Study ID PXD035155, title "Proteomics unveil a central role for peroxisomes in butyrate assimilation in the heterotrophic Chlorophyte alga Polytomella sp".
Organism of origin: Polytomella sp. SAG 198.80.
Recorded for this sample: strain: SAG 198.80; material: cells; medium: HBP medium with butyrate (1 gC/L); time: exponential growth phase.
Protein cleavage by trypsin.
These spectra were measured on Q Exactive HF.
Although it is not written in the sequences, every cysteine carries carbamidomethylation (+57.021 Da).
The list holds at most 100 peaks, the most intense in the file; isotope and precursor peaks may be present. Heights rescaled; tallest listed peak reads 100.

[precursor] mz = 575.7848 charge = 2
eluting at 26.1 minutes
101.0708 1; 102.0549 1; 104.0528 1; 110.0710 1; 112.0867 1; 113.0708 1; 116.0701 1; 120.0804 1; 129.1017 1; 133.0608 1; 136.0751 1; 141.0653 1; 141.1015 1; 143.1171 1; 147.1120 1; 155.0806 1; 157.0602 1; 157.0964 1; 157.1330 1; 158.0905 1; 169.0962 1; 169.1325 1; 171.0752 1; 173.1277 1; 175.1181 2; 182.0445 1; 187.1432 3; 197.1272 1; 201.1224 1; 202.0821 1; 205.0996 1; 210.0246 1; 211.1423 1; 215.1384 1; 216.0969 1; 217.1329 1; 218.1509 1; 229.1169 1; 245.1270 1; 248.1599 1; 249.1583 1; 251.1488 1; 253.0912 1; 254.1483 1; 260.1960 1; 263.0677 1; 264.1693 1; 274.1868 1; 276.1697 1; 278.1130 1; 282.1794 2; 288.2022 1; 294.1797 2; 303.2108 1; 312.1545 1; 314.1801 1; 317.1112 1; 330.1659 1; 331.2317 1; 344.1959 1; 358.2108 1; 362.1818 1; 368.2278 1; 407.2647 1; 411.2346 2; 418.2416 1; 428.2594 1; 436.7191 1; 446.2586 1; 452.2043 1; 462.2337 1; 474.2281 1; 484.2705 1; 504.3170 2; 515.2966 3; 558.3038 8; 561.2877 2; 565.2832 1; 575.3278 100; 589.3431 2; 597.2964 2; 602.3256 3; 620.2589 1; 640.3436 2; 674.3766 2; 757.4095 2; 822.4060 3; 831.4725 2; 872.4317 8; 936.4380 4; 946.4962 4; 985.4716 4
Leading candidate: TLDM(ox)LDDLAK
Conf.: 99%
Mods: oxidation on M4; Formula: C48H83N11O19S; Monoisotopic mass: 1149.5587 Da; Intensity explained: 14%; From protein: Heat shock protein 90 (PPAR00522_LOCUS21961, A0A7S0YTP6); Protein positions: 309-318; Neutral mass: 1149.555 Da; Residues the ladder does not order: T1-L2
Fragment annotation:
104.0528: immonium M
129.1017: y(1)-H2O
147.1120: y(1)
187.1432: a(2)
197.1272: b(2)-H2O
201.1224: y(2)-NH3
215.1384: b(2)
218.1509: y(2)
312.1545: b(3)-H2O
330.1659: b(3)
331.2317: y(3)
446.2586: y(4)
561.2877: y(5)
674.3766: y(6)
757.4095: y(7)-CH4SO
872.4317: y(8)-CH4SO
936.4380: y(8)